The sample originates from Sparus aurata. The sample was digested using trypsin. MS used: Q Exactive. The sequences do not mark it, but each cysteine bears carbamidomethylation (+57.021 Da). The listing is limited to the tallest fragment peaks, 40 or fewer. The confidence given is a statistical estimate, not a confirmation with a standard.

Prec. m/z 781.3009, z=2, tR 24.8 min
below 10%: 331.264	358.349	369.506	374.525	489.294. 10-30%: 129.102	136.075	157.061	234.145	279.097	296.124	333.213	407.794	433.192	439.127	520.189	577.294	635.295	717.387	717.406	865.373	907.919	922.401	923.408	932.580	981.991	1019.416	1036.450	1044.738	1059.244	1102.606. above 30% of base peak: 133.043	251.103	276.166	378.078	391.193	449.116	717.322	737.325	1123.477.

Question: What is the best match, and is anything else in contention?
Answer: DYCSNGQCSVDTR 0.99

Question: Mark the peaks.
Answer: y2 +TR = 276.166, y3 +D = 391.193, y5 +SV = 577.294, y6 +C = 737.325, y7^2 +Q = 433.192, y8 +G = 922.401, y9 +N = 1036.450, y10 +S = 1123.477, b2 +DY = 279.097, b3 +C = 439.127, y9-NH3 = 1019.416, a2 = 251.103, imm C(cam) = 133.043, imm Y = 136.075, y8 13C = 923.408